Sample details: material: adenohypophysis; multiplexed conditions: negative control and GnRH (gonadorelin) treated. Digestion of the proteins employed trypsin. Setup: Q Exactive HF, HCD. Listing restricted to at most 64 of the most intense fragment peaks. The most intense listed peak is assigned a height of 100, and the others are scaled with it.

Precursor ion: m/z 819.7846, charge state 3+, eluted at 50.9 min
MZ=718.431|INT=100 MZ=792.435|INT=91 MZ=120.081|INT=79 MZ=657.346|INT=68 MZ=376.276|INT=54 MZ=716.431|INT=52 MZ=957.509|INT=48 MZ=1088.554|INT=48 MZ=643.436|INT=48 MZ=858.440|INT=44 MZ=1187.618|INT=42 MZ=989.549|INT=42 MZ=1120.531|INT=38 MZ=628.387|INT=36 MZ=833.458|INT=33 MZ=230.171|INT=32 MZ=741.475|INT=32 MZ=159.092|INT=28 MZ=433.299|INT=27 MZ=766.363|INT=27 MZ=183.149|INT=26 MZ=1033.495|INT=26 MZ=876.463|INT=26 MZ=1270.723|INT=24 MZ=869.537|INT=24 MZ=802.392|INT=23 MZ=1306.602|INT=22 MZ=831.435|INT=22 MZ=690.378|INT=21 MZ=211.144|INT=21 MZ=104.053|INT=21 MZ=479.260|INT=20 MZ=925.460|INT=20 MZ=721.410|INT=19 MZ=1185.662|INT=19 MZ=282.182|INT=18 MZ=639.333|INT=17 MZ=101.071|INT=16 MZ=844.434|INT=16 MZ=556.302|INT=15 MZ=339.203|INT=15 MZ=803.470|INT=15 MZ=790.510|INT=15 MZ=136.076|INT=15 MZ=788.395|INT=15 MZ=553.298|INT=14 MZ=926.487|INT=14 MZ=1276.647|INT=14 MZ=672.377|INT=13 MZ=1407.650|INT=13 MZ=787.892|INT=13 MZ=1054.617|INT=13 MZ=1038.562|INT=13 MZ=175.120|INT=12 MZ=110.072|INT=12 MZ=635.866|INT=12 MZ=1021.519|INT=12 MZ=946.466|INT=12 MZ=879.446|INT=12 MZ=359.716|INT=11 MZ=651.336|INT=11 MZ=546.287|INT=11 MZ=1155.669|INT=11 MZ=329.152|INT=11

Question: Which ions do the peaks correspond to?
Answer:
376.276 y1
433.299 y2
718.431 y5
359.716 y5^2+
833.458 y6
989.549 y8
1270.723 y11
635.866 y11^2+
672.377 b4
858.440 b6
957.509 b7
1088.554 b8
1187.618 b9
1155.669 y10-H2O
282.182 internal PLA
339.203 internal PLAG
553.298 internal PLAGVD
104.053 immonium M
230.171 cleaved tag

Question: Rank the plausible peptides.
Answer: {"[TMT6plex]-DDVIGEVMVPLAGVDPSTGK[TMT6plex]": "99%"}
Probably co-isolated: [TMT6plex]-ATDFFGGIFM[Oxidation]NNTTDVEM[Oxidation]AAIDC[Carbamidomethyl]DK[TMT6plex] [z=4] - y3 651.336, y4 766.363, y5 879.446, b7 925.460, y7 1021.519